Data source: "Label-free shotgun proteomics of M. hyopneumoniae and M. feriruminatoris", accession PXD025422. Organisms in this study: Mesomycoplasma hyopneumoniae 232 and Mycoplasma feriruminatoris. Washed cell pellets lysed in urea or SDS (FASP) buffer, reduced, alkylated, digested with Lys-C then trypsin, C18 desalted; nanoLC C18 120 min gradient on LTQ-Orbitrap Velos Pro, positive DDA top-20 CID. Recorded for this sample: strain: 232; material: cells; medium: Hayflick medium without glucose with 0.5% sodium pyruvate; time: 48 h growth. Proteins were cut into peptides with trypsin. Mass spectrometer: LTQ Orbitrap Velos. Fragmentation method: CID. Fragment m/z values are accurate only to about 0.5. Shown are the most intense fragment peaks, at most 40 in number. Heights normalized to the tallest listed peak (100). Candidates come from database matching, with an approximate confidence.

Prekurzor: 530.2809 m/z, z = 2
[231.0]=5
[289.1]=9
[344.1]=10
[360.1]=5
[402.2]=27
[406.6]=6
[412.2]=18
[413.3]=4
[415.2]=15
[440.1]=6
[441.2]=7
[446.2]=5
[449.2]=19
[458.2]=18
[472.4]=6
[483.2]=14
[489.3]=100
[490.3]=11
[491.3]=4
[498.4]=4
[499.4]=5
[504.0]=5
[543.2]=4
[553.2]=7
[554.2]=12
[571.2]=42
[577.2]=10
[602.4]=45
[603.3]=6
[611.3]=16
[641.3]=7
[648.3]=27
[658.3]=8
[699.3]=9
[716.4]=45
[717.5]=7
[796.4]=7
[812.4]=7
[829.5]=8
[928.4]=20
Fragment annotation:
289.1 y2
402.2 y3
489.3 y4
602.4 y5
716.4 y6
829.5 y7
415.2 y7²⁺
231.0 b2
344.1 b3
458.2 b4
571.2 b5
658.3 b6
699.3 y6-NH3
812.4 y7-NH3
440.1 b4-H2O
441.2 b4-NH3
553.2 b5-H2O
554.2 b5-NH3
641.3 b6-NH3
543.2 a5
490.3 y4 isotope
603.3 y5 isotope
717.5 y6 isotope
Ranking:
1. DDLNLSLNR - 0.90
Modifications: none
Chemical formula: C43H74N14O17
Precursor error: +10.9 ppm
Matched intensity: 71%
Taxon: Mesomycoplasma hyopneumoniae